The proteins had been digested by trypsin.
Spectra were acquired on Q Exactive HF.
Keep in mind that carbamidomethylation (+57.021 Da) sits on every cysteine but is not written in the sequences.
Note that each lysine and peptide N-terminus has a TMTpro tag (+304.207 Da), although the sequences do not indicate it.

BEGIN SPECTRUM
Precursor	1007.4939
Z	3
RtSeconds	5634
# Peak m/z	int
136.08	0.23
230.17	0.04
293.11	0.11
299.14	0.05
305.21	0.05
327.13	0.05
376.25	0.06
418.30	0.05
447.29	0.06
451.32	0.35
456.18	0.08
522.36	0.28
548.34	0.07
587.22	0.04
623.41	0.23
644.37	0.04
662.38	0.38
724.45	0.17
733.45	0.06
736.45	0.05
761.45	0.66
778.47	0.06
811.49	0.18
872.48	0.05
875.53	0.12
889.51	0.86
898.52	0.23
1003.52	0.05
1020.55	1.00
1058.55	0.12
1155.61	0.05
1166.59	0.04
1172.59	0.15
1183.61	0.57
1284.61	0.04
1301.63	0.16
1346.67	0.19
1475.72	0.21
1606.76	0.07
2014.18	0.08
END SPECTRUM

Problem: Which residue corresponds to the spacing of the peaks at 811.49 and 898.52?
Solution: The residue matching the gap of 87.03 is serine (S), residue mass 87.03.

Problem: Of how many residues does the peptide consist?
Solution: Length: 21 residues.

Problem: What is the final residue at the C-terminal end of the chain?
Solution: K, lysine.

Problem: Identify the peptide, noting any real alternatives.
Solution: AATNVQMYYEMIENCSSTTAK
Match confidence: very strong, 99%

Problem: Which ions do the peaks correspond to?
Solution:
y1 451.32
y2 522.36
y3 623.41
y4 724.45
y5 811.49
y6 898.52
y7 1058.55
y8 1172.59
y9 1301.63
b1 376.25
b2 447.29
b3 548.34
b4 662.38
b5 761.45
b6 889.51
b7 1020.55
b8 1183.61
b9 1346.67
b10 1475.72
b11 1606.76
y9-NH3 1284.61
b4-H2O 644.37
b6-NH3 872.48
b7-NH3 1003.52
b8-NH3 1166.59
a5 733.45
a8 1155.61
internal YE 293.11
internal YY-CO 299.14
internal YY 327.13
internal YYE 456.18
internal MYYE 587.22
imm. Y 136.08
cleaved tag 305.21